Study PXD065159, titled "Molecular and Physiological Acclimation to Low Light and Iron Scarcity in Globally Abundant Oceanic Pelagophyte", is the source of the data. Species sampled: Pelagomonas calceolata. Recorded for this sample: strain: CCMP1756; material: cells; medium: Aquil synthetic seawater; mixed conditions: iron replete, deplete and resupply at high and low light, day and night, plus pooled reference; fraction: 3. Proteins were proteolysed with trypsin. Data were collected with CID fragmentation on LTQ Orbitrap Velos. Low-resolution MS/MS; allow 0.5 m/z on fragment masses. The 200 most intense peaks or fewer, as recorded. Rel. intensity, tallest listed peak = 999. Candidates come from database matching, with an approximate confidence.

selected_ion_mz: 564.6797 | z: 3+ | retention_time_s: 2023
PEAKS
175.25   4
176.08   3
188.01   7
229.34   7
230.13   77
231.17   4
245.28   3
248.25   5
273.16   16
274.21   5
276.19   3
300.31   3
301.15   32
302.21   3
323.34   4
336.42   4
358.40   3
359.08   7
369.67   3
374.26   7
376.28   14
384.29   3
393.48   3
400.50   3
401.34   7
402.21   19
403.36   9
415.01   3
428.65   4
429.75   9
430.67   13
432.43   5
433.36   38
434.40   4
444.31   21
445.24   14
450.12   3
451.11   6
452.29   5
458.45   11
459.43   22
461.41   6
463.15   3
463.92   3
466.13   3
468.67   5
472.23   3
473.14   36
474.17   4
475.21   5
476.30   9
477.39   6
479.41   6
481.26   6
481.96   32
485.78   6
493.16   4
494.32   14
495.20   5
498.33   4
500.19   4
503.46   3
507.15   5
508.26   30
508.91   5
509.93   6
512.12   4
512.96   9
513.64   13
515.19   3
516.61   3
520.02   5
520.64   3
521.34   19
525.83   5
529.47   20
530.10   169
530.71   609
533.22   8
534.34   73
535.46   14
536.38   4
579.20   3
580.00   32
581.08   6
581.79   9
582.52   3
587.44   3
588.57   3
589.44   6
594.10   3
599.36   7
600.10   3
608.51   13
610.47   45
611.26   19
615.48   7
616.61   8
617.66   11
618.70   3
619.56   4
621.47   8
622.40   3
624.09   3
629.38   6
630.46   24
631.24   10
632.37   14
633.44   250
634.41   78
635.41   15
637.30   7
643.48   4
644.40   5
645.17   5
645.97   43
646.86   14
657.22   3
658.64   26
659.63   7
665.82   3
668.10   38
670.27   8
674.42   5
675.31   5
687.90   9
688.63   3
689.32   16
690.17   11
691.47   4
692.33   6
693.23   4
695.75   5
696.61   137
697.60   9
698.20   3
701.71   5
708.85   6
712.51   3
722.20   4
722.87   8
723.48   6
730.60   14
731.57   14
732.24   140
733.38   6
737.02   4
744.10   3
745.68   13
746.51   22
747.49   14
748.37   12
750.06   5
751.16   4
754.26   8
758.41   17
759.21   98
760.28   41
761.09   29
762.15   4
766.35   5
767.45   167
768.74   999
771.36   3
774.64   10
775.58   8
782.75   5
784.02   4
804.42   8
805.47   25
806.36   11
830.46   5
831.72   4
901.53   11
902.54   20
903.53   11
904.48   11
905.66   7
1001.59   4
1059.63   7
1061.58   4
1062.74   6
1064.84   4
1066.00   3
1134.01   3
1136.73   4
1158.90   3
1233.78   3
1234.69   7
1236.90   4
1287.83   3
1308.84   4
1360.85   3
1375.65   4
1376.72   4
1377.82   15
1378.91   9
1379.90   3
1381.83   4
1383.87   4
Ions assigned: b1 301.15, y2 433.36, y2 isotope 434.40, b5++ 444.31, b7++ 530.71, y3 534.34, y3 isotope 535.46, b8++ 580.00, y8++ 610.47, b9++ 630.46, y4 633.44, y4 isotope 634.41, y9++ 645.97, y10++ 696.61, y6 805.47, y6 isotope 806.36
Interpretation: [+229.1629]-ATAGK[+229.1629]GDVTGK[+229.1629], 99%
Mods: a TMT 6/10/11-plex tag on the N-terminus, a TMT 6/10/11-plex tag on K5 and a TMT 6/10/11-plex tag on K11
Calculated monoisotopic mass: 1691.0186 Da
Backbone bonds with an ion: 7 of 10
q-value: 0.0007